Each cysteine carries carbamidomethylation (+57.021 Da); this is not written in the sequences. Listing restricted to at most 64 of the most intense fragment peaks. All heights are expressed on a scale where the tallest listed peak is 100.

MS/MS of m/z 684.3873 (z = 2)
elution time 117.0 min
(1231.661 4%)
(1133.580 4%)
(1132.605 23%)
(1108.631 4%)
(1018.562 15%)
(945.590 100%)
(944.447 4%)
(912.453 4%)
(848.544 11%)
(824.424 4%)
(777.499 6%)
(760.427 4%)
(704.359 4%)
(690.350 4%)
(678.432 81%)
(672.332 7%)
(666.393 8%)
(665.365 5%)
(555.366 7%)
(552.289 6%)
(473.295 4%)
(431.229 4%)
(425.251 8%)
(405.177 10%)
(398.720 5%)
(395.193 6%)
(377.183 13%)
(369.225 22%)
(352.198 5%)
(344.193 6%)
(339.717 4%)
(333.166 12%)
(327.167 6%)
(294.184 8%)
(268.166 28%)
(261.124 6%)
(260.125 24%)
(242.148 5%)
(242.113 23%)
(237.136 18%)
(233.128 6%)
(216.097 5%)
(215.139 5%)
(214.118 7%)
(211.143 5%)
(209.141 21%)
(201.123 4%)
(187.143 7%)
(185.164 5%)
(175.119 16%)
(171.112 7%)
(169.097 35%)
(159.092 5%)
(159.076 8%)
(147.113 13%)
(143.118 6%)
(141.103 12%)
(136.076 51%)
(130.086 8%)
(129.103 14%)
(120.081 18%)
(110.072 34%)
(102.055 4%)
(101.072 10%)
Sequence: TGTYPAVPIVPPR 99%
PTMs: none; Calculated monoisotopic mass: 1366.7609 Da; Mass error: -0.6 ppm; Explained intensity: 60%; Cleavages seen: 8 of 12; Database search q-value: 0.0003
Fragment annotation:
136.076,immonium Y
141.103,int(PA-CO)
143.118,int(AV-CO)
159.076,b2
169.097,int(PA)
171.112,int(AV)
175.119,y1
211.143,int(PI)
233.128,int(YP-CO)
242.113,b3-H2O
260.125,b3
261.124,int(YP)
268.166,int(PAV)
294.184,int(VPP)
339.717,y6^2
352.198,y3-NH3
369.225,y3
405.177,b4-H2O
431.229,int(YPAV)
473.295,y9^2
672.332,b7-H2O
678.432,y6
690.350,b7
777.499,y7
848.544,y8
945.590,y9
1108.631,y10

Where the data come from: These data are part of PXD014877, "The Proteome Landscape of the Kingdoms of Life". Sample conditions: organism: Gallus gallus; fraction: high-pH fraction 7. The protein sample was treated with trypsin for digestion. MS2 spectra: HCD, acquired on Q Exactive.